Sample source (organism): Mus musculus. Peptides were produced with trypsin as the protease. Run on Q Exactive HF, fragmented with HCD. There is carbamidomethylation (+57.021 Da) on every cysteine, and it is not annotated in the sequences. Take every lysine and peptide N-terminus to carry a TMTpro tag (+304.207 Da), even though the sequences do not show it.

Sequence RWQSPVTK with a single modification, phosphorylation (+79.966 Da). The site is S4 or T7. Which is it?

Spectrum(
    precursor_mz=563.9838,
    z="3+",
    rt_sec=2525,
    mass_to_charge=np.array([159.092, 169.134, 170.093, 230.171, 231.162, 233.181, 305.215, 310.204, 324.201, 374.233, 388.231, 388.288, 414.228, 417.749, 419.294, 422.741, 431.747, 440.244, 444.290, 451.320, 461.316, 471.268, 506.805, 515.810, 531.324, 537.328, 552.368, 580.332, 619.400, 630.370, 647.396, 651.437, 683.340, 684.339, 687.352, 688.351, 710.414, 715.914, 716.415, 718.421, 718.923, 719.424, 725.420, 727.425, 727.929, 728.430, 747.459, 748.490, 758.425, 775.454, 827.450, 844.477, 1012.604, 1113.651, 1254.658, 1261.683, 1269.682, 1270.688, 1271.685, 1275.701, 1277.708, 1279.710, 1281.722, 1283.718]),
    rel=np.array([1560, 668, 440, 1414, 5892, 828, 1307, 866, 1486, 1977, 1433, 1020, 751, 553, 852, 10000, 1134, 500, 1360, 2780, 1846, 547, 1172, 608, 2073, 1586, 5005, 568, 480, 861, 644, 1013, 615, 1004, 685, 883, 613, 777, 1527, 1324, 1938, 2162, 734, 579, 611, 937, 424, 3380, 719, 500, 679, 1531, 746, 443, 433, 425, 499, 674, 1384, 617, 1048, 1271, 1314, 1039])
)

Localized to S4: RWQS[+79.9663]PVTK. On the basis of y2+ at 552.368, y3+ at 651.437 and y4+ at 748.490, the site that fits is S4, not T7.

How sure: 0.99
Peak annotations: 159.092 imm. W; 231.162 b1++; 305.215 tag ion; 324.201 b2++; 388.231 b3++; 422.741 b4-H3PO4++; 451.320 y1+; 461.316 b1+; 471.268 b5-H3PO4++; 531.324 precursor-H3PO4+++; 552.368 y2+; 619.400 a2+; 630.370 b2-NH3+; 647.396 b2+; 651.437 y3+; 747.459 a3+; 748.490 y4+; 758.425 b3-NH3+; 775.454 b3+; 844.477 b4-H3PO4+